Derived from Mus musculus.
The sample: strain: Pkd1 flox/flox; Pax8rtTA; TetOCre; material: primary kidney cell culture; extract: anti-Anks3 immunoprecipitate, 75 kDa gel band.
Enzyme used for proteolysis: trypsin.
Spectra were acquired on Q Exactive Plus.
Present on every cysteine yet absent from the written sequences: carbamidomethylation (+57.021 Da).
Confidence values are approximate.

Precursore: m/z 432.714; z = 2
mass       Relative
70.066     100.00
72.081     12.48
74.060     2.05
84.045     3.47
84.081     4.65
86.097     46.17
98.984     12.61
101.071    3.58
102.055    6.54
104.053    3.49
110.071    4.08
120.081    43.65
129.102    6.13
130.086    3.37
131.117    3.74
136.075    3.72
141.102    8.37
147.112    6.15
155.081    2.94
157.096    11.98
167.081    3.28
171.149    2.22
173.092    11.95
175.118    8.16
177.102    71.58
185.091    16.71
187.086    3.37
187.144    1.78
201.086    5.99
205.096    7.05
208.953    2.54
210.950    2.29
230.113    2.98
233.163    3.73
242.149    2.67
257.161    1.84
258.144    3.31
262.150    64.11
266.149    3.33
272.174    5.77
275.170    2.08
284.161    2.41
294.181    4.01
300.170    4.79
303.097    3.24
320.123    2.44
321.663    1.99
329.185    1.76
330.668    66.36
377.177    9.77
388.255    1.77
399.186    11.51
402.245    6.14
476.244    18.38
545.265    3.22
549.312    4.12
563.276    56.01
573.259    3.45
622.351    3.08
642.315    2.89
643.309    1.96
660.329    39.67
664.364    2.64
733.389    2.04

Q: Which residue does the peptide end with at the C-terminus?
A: Arginine [R].

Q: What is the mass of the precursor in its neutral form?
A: 863.413 Da, which is the difference m/z − 1.00728 multiplied by 2.

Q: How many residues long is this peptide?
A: 8 residues in total.

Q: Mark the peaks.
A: 70.066 immonium P | 177.102 a2 | 330.668 y6++ | 262.150 y2 | 563.276 y5 | 120.081 immonium F | 660.329 y6 | 476.244 y4 | 185.091 PS internal | 72.081 immonium V | 157.096 PS-CO internal | 399.186 PSVD internal | 377.177 y3 | 175.118 y1 | 205.096 b2 | 187.086 b2-H2O | 266.149 PSV-H2O internal | 167.081 PS-H2O internal | 545.265 y5-H2O | 230.113 y4-NH3++ | 642.315 y6-H2O | 284.161 PSV internal | 321.663 y6-H2O++

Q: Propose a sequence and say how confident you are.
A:
#1 GFPSVDSR (confidence 0.99)

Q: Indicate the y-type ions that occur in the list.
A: y1, y2, y3, y4, y5 and y6.